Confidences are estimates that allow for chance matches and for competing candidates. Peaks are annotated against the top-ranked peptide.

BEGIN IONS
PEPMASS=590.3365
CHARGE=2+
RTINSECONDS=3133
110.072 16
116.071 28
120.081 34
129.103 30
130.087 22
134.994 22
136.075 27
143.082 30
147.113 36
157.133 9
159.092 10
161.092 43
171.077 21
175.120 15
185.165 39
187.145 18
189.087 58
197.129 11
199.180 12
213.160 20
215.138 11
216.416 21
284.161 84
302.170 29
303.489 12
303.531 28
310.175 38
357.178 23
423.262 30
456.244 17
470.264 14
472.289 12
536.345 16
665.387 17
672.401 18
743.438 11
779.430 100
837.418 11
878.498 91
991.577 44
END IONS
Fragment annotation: [(147.113, "y1"), (310.175, "y2"), (423.262, "y3"), (536.345, "y4"), (665.387, "y5"), (779.430, "y6"), (878.498, "y7"), (991.577, "y8"), (189.087, "b2"), (302.170, "b3"), (129.103, "y1-H2O"), (130.087, "y1-NH3"), (171.077, "b2-H2O"), (284.161, "b3-H2O"), (161.092, "a2"), (185.165, "int(LV-CO)"), (187.145, "int(TL-CO)"), (197.129, "int(TL-H2O)"), (213.160, "int(LV)"), (215.138, "int(TL)"), (357.178, "int(NEI)"), (456.244, "int(LVNE)"), (470.264, "int(NEIL)"), (136.075, "immonium Y")]
Peptide call: STLVNEILYK (prob. 99%)
Mods: none
Molecular formula: C54H90N12O17
Theoretical neutral mass: 1178.6547 Da
Precursor mass error: +3.2 ppm
Share of listed intensity explained: 74%
Cleavages seen: 8 of 9
Neutral mass: 1178.658 Da
Residues the ladder does not order: S1-T2

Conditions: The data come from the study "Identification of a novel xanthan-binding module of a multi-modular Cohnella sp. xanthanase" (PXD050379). organism=Cohnella sp. Digest: trypsin. Instrument and fragmentation method: Q Exactive HF, HCD.